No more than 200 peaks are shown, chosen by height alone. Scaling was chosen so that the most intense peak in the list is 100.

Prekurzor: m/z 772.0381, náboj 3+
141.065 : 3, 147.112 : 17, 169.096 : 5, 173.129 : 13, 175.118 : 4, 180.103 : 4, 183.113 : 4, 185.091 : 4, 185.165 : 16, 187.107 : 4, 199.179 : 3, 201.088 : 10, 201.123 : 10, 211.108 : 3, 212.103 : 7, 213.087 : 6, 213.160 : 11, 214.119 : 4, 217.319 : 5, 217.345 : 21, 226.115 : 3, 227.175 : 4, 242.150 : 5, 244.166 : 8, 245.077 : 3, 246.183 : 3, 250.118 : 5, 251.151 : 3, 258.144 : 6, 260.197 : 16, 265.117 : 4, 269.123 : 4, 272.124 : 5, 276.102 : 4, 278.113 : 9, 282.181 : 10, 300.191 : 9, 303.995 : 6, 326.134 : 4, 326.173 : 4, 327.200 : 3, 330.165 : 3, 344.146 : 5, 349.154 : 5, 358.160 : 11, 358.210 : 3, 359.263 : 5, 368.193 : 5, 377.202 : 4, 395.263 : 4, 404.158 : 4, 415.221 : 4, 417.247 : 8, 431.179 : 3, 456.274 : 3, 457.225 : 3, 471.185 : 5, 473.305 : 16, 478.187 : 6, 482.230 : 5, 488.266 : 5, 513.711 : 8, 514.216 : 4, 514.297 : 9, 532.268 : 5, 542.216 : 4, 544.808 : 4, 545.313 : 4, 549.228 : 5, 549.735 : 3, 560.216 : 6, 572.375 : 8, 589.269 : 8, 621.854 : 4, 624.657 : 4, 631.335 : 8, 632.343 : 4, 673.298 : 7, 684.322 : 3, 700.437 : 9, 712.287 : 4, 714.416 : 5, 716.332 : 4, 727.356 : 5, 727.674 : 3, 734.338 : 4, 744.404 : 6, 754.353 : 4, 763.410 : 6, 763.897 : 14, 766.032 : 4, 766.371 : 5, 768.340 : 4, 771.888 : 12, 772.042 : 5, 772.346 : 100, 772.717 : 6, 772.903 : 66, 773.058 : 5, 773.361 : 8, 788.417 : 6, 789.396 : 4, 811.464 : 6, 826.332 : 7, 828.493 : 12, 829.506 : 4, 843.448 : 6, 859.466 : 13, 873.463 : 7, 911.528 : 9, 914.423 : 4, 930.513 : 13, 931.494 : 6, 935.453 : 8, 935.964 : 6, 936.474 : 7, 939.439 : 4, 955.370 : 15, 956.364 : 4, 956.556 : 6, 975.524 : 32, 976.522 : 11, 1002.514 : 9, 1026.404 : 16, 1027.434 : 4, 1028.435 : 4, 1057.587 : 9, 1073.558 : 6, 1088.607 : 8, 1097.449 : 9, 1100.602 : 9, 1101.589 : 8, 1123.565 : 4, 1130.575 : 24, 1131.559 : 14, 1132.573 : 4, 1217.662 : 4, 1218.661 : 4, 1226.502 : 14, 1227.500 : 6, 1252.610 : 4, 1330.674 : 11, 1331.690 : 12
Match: NPGVGNGDDEAAELM[+15.9949]QQVNVLK
Match confidence: near certain
PTMs: oxidation on M15
Molecular formula: C95H156N28O37S
Calculated mass: 2313.0907 Da
Precursor error: +0.8 ppm
Bonds covered: 16 of 21
Protein: Microtubule-associated protein RP/EB family member 1 (MAPRE1, Q3ZBD9)
Location: 183-204
Species: Bos taurus
Observed mass: 2313.092 Da
Order taken from the database: N1-P2, G5-D9
Ions assigned:
y1: 147.11
b2: 212.10
internal GVG: 214.12
y2: 260.20
b3: 269.12
internal EAA: 272.12
internal NVL: 327.20
y3: 359.26
b4: 368.19
internal M[+15.9949]QQ: 404.16
y4-NH3: 456.27
y4: 473.31
y8(2+): 488.27
y9(2+): 544.81
y9(2+) M+1: 545.31
y5: 572.38
y6: 700.44
precursor-H2O(3+): 766.03
precursor-H2O(3+) M+1: 766.37
y7-NH3: 811.46
b9: 826.33
y7: 828.49
y8-CH4SO: 911.53
b10: 955.37
y8: 975.52
y8 M+1: 976.52
b11: 1026.40
y9: 1088.61
b12: 1097.45
y10: 1217.66
y10 M+1: 1218.66
b13: 1226.50
b13 M+1: 1227.50

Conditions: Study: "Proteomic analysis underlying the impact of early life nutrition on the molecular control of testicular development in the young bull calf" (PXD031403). Material from Bos taurus was analysed. Testis tissue homogenized, digested with PreOmics iST kit; label-free DDA on Q Exactive HF-X with M-Class UPLC, C18 column, 85 min gradient. Sample conditions: material: testes parenchyma. The peptides come from proteins digested with trypsin. The fragments were produced by HCD.